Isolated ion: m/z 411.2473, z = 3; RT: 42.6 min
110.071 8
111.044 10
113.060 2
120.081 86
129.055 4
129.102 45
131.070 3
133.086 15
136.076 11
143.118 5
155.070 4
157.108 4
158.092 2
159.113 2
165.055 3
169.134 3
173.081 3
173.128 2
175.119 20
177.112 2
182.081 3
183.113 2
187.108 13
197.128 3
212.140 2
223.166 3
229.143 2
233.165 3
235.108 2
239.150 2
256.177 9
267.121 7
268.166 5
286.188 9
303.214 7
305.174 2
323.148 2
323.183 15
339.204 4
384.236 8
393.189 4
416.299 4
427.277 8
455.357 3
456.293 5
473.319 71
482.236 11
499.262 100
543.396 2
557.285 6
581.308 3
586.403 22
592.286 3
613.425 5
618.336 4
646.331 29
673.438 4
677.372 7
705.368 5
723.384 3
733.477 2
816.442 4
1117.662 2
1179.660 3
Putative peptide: RVQDFLGLKR
Confidence: about even, 50%
Lower-ranked matches: RVQDFLGIKR - about even, 50%
Neutral mass: 1230.720 Da
Ion assignments for the first candidate:
m/z 120.081: b2-NH3++
m/z 157.108: y1-H2O
m/z 158.092: y1-NH3
m/z 175.119: y1
m/z 239.150: b2-NH3
m/z 256.177: b2
m/z 286.188: y2-NH3
m/z 303.214: y2
m/z 384.236: b3
m/z 416.299: y3
m/z 456.293: y4-NH3
m/z 473.319: y4
m/z 482.236: b4-NH3
m/z 499.262: b4
m/z 586.403: y5
m/z 618.336: a5
m/z 646.331: b5
m/z 733.477: y6
m/z 816.442: b7

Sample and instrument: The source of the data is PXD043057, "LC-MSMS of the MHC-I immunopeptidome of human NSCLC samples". Source organism: Homo sapiens. Frozen tumor tissue homogenized in CHAPS lysis buffer; MHC I complexes immunoprecipitated with W6/32 antibody beads, acid-eluted, peptides desalted on C18 stage tips; label-free nanoLC-MS/MS (C18, positive mode) on Q Exactive HF or Orbitrap Exploris 480. Sample conditions: material: lung tumor tissue; clinical group: non-small cell lung carcinoma; extract: MHC class I immunoprecipitation (W6/32), eluted peptides. No digest: the peptides were measured without adding a protease.